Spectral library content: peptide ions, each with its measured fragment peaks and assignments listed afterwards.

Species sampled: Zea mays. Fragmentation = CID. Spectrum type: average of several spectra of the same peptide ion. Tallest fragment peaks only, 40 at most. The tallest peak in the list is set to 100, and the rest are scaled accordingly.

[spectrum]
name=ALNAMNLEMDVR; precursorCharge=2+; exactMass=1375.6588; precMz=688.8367
{274.182, 15} = y2
{299.166, 25} = b3
{370.202, 22} = b4
{389.207, 11} = y3
{408.218, 10}
{425.243, 8}
{501.242, 10} = b5
{520.246, 21} = y4
{553.234, 9}
{576.235, 18}
{596.766, 10} = y10++
{598.255, 10} = b6-NH3
{643.379, 27}
{649.288, 63} = y5
{675.305, 12}
{679.824, 7} = parent-H2O++
{680.322, 16} = parent-NH3++
{728.362, 10} = b7
{762.370, 49} = y6
{788.383, 21}
{857.510, 12}
{876.412, 100} = y7
{887.454, 12}
{971.549, 38}
{974.483, 17}
{1007.450, 66} = y8
{1016.531, 13}
{1018.418, 7}
{1078.488, 35} = y9
{1134.613, 29}
{1175.507, 8} = y10-NH3
{1192.530, 33} = y10
Certainty: confident, 99%